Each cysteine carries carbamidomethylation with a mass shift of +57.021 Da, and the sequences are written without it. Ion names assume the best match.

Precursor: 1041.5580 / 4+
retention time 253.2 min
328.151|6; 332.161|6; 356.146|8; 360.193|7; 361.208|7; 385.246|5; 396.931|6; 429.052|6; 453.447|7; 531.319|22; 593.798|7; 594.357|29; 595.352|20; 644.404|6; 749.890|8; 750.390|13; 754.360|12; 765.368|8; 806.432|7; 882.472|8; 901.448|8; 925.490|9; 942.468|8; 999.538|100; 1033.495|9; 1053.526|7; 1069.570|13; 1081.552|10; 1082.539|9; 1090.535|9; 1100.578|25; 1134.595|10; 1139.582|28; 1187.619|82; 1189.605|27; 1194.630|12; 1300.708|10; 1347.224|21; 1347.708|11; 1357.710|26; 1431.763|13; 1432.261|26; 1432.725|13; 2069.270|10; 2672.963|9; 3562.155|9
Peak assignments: y3 (361.208) | y5 (531.319) | y6 (644.404) | y9 (999.538) | y10 (1100.578) | y11 (1187.619) | y12 (1300.708) | y13 (1357.710) | b10 (1139.582) | b13++ (749.890) | b14++ (806.432) | b18++ (1069.570) | b25++ (1431.763) | int TPE (328.151) | int PEE (356.146) | int PYV (360.193) | b13++ isotope (750.390) | b25++ isotope (1432.261)
Candidate peptides: {"DKAGPHKEIYPYVIQELRPTLNELGISTPEELGLDKV as its M+1 isotope": "55%", "DKAGPHKEIYPYVIQELRPTLN[Deamidated]ELGISTPEELGLDKV": "30%", "something else": "15%"}
Organism: Homo sapiens

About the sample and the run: In terms of species, the sample is from Homo sapiens. Recorded for this sample: material: colon mucosa biopsy; clinical group: rheumatoid arthritis, gastrointestinal healthy; method: label-free LC-MS/MS, Q Exactive Plus, positive DDA. Precursor fragmentation: HCD.